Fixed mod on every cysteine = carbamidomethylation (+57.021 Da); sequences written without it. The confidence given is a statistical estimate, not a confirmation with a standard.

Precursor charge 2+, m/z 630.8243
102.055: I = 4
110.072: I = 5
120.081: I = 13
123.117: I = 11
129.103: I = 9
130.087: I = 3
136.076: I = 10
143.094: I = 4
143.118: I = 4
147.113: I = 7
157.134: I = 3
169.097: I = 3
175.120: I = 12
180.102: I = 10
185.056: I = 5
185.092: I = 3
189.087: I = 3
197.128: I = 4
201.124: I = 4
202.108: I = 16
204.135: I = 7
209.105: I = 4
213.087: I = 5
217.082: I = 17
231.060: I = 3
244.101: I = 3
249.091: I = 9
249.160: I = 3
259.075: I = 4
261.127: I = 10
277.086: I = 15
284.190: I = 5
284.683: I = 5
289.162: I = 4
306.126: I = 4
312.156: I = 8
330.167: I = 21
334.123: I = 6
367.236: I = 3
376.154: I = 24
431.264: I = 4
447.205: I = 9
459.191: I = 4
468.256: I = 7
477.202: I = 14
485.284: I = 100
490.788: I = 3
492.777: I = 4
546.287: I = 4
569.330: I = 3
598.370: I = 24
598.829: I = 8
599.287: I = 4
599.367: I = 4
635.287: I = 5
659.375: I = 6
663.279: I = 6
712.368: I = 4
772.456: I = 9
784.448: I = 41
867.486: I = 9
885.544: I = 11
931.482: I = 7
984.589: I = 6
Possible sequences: {"TDLM[Oxidation]WIPVNR": 0.99}
PTMs: oxidation on M4
Calculated mass: 1259.6332 Da
Mass error: +0.6 ppm
Intensity explained: 60%
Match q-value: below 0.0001
Protein match: Phosphoglycerate mutase (Esi_0006_0075, D8LQF3)
Residues: 144-153
Measured neutral mass: 1259.634 Da
Stretches of unproven order: T1-D2, P7-V8
What each peak is: y1 at 175.120, a2 at 189.087, int. PV at 197.128, b2 at 217.082, int. LM[Oxidation] at 261.127, y2 at 289.162, int. M[Oxidation]W-CO at 306.126, b3-H2O at 312.156, b3 at 330.167, int. M[Oxidation]W at 334.123, int. DLM[Oxidation] at 376.154, int. LM[Oxidation]W at 447.205, b4-H2O at 459.191, y4-NH3 at 468.256, b4 at 477.202, y4 at 485.284, y5 at 598.370, precursor-CH4SO 2+ at 598.829, b5-CH4SO at 599.287, a5 at 635.287, b5 at 663.279, b6-CH4SO at 712.368, y6 at 784.448, y7-CH4SO at 867.486, y7 at 931.482

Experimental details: In terms of species, the sample is from Ectocarpus siliculosus. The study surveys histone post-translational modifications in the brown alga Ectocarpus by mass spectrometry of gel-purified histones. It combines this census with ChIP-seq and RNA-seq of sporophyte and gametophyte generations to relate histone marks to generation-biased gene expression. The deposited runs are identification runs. Recorded for this sample: strain: Ec32; material: histones from isolated nuclei; extract: acid-extracted histones, SDS-PAGE gel band, protease digest. Protease for the digest: trypsin. MS/MS on Q Exactive HF-X, fragmentation by HCD.